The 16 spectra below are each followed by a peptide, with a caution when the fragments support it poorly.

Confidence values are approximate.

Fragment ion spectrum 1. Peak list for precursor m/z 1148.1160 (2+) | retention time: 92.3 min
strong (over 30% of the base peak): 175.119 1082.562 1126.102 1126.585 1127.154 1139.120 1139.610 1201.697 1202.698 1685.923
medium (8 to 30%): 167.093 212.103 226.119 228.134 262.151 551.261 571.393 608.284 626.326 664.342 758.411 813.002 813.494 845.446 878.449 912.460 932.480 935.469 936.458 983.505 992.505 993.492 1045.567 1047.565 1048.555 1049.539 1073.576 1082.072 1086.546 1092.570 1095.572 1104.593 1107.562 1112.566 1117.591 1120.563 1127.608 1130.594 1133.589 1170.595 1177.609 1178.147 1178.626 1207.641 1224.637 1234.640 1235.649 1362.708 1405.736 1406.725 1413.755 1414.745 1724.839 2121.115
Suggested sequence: unassigned

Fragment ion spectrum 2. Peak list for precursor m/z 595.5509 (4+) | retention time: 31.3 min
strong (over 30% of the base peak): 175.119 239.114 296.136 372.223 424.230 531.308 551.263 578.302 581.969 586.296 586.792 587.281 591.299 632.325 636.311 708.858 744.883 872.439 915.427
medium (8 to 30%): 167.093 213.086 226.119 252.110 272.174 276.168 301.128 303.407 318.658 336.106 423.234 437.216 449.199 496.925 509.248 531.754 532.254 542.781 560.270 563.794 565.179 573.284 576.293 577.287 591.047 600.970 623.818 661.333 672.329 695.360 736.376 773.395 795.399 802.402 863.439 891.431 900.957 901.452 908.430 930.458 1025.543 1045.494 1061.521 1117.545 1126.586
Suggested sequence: [Carbamidomethyl]-THKPDPGTPQHTSSRPPEPQK
Chance of being right: 55%
Lower-ranked matches: anything else - 45%
Fragment matches: {"296.136": "b2", "318.658": "b5^2", "372.223": "y3", "424.230": "b3", "437.216": "b8-H2O^2", "496.925": "y13^3", "563.794": "y10^2", "581.969": "y16^3", "591.047": "prec-H2O^4", "591.299": "prec-NH3^4", "623.818": "y11-NH3^2", "632.325": "y11^2", "636.311": "b5", "736.376": "y13-NH3^2", "744.883": "y13^2", "795.399": "y14^2", "863.439": "y16-H2O^2", "872.439": "y16^2", "891.431": "b8", "1025.543": "y9", "1126.586": "y10"}

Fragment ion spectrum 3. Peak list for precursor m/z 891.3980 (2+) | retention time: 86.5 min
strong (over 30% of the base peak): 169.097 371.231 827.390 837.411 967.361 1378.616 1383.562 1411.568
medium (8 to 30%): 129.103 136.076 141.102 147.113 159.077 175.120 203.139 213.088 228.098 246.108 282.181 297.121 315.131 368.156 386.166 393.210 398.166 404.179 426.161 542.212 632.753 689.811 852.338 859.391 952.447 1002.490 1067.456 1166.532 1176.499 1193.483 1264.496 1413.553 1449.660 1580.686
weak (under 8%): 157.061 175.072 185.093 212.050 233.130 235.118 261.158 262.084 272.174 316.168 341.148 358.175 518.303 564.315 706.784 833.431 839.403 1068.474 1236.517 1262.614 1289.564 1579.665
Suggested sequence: SSASAPDVDDPEAFPALA with a sodium ion in place of a proton (+21.982 Da) (unlocalised)
Chance of being right: 90%
Fragment matches: {"141.102": "internal-AP-CO", "157.061": "b2-H2O", "159.077": "internal-SA", "169.097": "internal-AP", "175.072": "b2", "185.093": "internal-PD-CO", "203.139": "y2", "213.088": "internal-PD", "228.098": "b3-H2O", "246.108": "b3", "282.181": "internal-PAL", "315.131": "b4-H2O", "316.168": "internal-AFP", "371.231": "y4", "386.166": "b5-H2O", "404.179": "b5", "518.303": "y5", "542.212": "internal-PDVDD", "837.411": "y8", "952.447": "y9", "1067.456": "y10", "1166.532": "y11", "1264.496": "b13", "1378.616": "y13", "1383.562": "a14", "1411.568": "b14", "1449.660": "y14", "1579.665": "b16"}

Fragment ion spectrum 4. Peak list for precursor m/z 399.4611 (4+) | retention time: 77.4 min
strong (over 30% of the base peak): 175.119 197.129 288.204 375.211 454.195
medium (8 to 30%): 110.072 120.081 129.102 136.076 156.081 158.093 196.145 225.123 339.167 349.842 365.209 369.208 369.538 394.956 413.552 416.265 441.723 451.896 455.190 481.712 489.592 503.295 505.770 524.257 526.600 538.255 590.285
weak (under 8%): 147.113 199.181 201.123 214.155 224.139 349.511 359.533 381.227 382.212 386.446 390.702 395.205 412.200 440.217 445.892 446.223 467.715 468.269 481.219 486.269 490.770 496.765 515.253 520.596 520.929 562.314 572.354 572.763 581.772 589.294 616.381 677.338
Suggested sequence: QLDDLKVELSQLR plus a potassium ion in place of a proton (+37.956 Da), site not determined
Chance of being right: 90%
Fragment matches: {"158.093": "y1-NH3", "175.119": "y1", "201.123": "internal-LS", "214.155": "a2", "224.139": "b2-H2O", "225.123": "b2-NH3", "288.204": "y2", "339.167": "b3-H2O", "375.211": "y9^3", "394.956": "prec-H2O^4", "395.205": "prec-NH3^4", "413.552": "y10^3", "416.265": "y3", "441.723": "y7^2", "451.896": "y11^3", "454.195": "b4-H2O", "481.219": "b8-H2O^2", "481.712": "b8-NH3^2", "486.269": "y4-NH3", "489.592": "y12^3", "496.765": "y8-H2O^2", "503.295": "y4", "505.770": "y8^2", "538.255": "b9-NH3^2", "562.314": "y9^2", "581.772": "b10-NH3^2", "590.285": "b10^2", "616.381": "y5", "677.338": "y11^2"}

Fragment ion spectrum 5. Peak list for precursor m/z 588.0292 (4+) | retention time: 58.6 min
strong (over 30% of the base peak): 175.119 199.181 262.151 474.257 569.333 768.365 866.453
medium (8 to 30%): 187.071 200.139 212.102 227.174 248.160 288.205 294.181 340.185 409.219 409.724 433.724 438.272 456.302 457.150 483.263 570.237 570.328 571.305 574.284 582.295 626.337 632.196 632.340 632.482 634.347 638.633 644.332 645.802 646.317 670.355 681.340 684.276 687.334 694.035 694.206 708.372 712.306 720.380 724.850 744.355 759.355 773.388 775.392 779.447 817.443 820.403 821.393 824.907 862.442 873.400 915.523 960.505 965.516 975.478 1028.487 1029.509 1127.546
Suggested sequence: [Carbamidomethyl]-M[Oxidation]HDLNTDQENLVGTHDAPIR
Chance of being right: 35%
Lower-ranked matches: anything else - 65%
Fragment matches: {"175.119": "y1", "288.205": "y2", "433.724": "y8^2", "456.302": "y4", "457.150": "b3", "474.257": "y9-H2O^2", "483.263": "y9^2", "570.237": "b4", "684.276": "b5", "708.372": "y6", "824.907": "y15-NH3^2", "866.453": "y8", "965.516": "y9"}

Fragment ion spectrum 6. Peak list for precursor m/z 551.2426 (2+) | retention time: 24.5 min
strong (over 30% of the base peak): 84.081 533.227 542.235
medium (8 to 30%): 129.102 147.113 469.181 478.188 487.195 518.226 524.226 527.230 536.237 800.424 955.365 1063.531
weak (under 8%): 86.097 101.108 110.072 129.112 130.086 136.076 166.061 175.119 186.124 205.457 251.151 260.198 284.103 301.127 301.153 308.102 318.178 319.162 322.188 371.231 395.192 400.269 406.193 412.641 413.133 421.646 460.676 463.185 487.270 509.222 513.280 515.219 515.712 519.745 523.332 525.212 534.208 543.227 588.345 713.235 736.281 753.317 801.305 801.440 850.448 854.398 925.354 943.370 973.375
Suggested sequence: KGDSSAEELK with a calcium ion in place of two protons (+37.947 Da); the site is not settled
Chance of being right: 90%
Fragment matches: {"84.081": "immonium K-NH3", "86.097": "immonium L/I", "101.108": "a1", "129.102": "y1-H2O", "130.086": "y1-NH3", "147.113": "y1", "186.124": "b2", "260.198": "y2", "301.153": "b3", "371.231": "y3-H2O", "412.641": "b8-H2O^2", "413.133": "b8-NH3^2", "421.646": "b8^2", "469.181": "b9-H2O^2", "478.188": "b9^2", "487.195": "y9^2", "542.235": "prec-H2O^2", "713.235": "b7", "955.365": "b9", "973.375": "y9"}

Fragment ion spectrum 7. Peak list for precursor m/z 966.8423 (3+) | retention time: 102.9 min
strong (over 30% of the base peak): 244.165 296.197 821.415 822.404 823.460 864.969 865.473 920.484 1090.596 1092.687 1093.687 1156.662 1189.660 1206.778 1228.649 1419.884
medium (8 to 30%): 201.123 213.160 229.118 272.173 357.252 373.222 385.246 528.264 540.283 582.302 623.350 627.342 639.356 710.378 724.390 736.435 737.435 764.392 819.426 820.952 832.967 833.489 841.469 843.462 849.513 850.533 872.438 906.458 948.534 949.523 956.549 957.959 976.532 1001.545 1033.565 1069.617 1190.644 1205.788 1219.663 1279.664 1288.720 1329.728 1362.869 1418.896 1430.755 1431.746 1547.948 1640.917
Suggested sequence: VLETPQEIHTVSSEAVSLLEEVITPR with a sodium ion in place of a proton (+21.982 Da); the site is not settled
Chance of being right: 40%
Lower-ranked matches: anything else - 60%
Fragment matches: {"213.160": "b2", "272.173": "y2", "373.222": "y3", "822.404": "b15^2", "843.462": "y7", "864.969": "y16^2", "865.473": "y16^2 M+1", "906.458": "b17-H2O^2", "956.549": "y8", "1069.617": "y9", "1156.662": "y10", "1228.649": "y22^2"}

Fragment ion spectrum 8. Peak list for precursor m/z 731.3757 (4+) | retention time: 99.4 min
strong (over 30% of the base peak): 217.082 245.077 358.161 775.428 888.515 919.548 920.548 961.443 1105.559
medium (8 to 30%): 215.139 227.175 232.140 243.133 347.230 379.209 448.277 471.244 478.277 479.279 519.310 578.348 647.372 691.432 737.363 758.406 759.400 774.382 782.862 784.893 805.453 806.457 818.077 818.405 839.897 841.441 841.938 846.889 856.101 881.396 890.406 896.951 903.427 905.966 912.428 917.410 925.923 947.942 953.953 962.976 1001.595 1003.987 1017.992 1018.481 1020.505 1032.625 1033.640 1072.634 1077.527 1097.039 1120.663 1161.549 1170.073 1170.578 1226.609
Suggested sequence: no confident match

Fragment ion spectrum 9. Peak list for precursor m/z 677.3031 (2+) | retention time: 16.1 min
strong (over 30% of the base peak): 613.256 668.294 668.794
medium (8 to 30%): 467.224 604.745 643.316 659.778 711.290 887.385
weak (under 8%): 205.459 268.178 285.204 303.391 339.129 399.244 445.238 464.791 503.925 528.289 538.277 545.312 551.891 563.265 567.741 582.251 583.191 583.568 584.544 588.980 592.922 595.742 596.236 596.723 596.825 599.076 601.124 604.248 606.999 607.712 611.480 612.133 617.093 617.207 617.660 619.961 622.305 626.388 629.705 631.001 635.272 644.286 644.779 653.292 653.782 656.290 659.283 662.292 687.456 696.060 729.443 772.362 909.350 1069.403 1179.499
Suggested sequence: KRNEDEDSPNK and a sodium ion in place of a proton (+21.982 Da), position not fixed by the fragments
Chance of being right: 90%
Fragment matches: {"268.178": "b2-NH3", "285.204": "b2", "399.244": "b3", "445.238": "y4", "528.289": "b4", "582.251": "y5", "595.742": "b10-NH3^2", "604.248": "b10^2", "604.745": "y10-NH3^2", "613.256": "y10^2", "643.316": "b5", "668.294": "prec-H2O^2", "668.794": "prec-NH3^2", "711.290": "y6", "772.362": "b6", "909.350": "b7", "1069.403": "y9"}

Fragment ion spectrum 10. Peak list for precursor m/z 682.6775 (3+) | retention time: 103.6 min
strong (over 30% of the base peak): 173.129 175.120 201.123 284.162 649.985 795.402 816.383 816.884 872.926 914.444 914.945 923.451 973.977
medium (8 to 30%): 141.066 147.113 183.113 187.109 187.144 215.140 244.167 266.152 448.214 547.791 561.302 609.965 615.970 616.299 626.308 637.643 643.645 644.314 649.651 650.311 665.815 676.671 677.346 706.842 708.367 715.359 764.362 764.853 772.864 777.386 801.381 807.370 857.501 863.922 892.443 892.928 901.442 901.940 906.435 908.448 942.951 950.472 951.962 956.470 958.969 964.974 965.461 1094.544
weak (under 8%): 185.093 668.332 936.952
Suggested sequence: not identified

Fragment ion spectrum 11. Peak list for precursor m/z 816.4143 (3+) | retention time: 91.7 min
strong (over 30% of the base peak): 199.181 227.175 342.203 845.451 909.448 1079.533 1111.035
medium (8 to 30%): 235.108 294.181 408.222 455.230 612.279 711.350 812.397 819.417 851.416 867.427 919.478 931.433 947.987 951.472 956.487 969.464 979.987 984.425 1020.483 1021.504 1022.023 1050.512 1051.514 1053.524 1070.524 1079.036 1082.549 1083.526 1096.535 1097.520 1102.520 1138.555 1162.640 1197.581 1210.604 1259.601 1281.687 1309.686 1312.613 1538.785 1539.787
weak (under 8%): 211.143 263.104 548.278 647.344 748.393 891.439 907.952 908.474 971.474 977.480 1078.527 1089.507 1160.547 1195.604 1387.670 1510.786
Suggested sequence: not identified

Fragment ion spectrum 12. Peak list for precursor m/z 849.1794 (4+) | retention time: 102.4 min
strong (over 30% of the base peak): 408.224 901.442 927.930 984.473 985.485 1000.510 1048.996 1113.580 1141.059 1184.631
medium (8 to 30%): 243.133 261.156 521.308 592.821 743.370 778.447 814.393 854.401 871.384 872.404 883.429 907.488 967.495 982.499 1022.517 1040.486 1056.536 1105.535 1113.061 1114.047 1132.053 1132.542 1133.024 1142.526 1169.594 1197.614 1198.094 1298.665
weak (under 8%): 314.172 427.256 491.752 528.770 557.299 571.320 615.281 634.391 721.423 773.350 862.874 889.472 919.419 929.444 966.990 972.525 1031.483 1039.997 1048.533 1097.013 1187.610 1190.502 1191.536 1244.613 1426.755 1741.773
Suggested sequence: not identified

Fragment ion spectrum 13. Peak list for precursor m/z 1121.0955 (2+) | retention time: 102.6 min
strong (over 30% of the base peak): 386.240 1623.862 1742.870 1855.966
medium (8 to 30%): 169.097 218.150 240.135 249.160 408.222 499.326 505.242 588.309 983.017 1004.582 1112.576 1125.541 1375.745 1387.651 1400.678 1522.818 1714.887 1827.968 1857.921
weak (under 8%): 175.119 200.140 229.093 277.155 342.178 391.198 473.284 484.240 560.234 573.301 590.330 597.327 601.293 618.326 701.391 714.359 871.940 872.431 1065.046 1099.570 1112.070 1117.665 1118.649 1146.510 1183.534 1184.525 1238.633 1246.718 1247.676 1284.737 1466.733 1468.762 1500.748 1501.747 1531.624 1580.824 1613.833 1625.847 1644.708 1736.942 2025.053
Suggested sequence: not identified

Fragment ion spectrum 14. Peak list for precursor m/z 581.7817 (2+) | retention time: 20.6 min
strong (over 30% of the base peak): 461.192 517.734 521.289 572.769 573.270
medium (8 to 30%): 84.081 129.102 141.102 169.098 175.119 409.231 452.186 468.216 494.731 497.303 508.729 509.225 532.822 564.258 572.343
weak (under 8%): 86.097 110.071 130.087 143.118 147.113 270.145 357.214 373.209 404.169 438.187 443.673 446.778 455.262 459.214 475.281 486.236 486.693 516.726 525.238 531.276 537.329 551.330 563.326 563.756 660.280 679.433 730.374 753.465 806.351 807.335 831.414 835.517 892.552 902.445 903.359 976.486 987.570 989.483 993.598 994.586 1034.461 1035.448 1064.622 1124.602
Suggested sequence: LNKHEENLK with a calcium ion in place of two protons (+37.947 Da) (unlocalised)
Chance of being right: 70%
Lower-ranked matches: anything else - 30%
Fragment matches: {"84.081": "immonium K-NH3", "86.097": "immonium L/I", "110.071": "immonium H", "129.102": "y1-H2O", "130.087": "y1-NH3", "147.113": "y1", "357.214": "y3-NH3", "404.169": "y6^2", "443.673": "b7-NH3^2", "452.186": "b7^2", "459.214": "y7-H2O^2", "468.216": "y7^2", "475.281": "b4-H2O", "508.729": "b8^2", "516.726": "y8-NH3^2", "525.238": "y8^2", "572.769": "prec-H2O^2", "573.270": "prec-NH3^2", "807.335": "y6", "903.359": "b7"}

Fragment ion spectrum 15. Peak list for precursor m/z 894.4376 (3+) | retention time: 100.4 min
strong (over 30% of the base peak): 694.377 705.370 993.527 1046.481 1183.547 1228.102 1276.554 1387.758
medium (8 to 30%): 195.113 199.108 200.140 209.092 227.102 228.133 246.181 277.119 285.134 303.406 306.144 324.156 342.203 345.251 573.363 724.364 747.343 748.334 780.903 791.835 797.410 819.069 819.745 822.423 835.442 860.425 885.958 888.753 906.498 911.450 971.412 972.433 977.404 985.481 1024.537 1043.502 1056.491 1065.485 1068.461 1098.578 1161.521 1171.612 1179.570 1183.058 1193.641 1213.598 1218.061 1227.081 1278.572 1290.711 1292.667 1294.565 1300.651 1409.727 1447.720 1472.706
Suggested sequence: EPPPEFEFIADPPSISAFDLDVVK with a sodium ion in place of a proton (+21.982 Da) (unlocalised)
Chance of being right: 40%
Lower-ranked matches: anything else - 60%
Fragment matches: {"195.113": "internal-PP", "199.108": "a2", "209.092": "b2-H2O", "227.102": "b2", "246.181": "y2", "277.119": "internal-FE", "306.144": "b3-H2O", "324.156": "b3", "345.251": "y3", "573.363": "y5", "694.377": "y13^2", "819.069": "y22^3", "888.753": "prec-NH3^3", "906.498": "y8", "977.404": "b8-H2O", "993.527": "y9", "1161.521": "b10-H2O", "1179.570": "y21^2", "1193.641": "y11", "1228.102": "y22^2", "1276.554": "b11-H2O", "1290.711": "y12", "1294.565": "b11", "1387.758": "y13"}

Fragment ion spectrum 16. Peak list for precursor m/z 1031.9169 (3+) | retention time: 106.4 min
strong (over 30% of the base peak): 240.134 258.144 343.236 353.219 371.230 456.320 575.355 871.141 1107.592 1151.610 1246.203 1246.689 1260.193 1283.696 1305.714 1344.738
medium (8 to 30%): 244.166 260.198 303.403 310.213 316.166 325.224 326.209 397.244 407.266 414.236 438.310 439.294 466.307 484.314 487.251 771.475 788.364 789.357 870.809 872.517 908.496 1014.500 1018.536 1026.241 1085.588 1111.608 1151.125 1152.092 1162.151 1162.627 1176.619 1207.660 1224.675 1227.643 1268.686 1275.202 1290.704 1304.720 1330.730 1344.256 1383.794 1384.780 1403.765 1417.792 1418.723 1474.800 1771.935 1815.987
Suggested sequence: LGSLLPVLSPTSLPSPLPATLETPVPAFLK + a potassium ion in place of a proton (+37.956 Da) (site open)
Chance of being right: 40%
Lower-ranked matches: anything else - 60%
Fragment matches: {"240.134": "b3-H2O", "258.144": "b3", "260.198": "y2", "310.213": "internal-LPV", "316.166": "internal-PAF", "343.236": "a4", "353.219": "b4-H2O", "371.230": "b4", "397.244": "internal-PVLS", "407.266": "y3", "456.320": "a5", "466.307": "b5-H2O", "484.314": "b5", "575.355": "y5", "771.475": "y7", "872.517": "y8", "908.496": "y17^2", "1026.241": "prec-NH3^3", "1107.592": "y21^2", "1151.125": "y22^2", "1207.660": "y23^2", "1305.714": "y25^2", "1815.987": "y17"}

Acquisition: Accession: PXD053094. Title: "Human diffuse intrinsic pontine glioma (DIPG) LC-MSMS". The sample was prepared from Homo sapiens. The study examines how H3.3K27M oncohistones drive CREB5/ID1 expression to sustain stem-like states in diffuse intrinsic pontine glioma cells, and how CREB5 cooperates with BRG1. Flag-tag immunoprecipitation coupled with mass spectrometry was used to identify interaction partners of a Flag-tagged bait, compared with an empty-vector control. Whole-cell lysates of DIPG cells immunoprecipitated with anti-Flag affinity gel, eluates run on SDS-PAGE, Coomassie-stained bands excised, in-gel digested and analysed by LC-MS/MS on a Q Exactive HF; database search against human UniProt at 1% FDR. The sample: material: anti-Flag immunoprecipitate from whole-cell lysate; extract: Flag affinity pull-down, SDS-PAGE gel bands. Proteins were subjected to digestion with trypsin. Instrument: Q Exactive HF, HCD.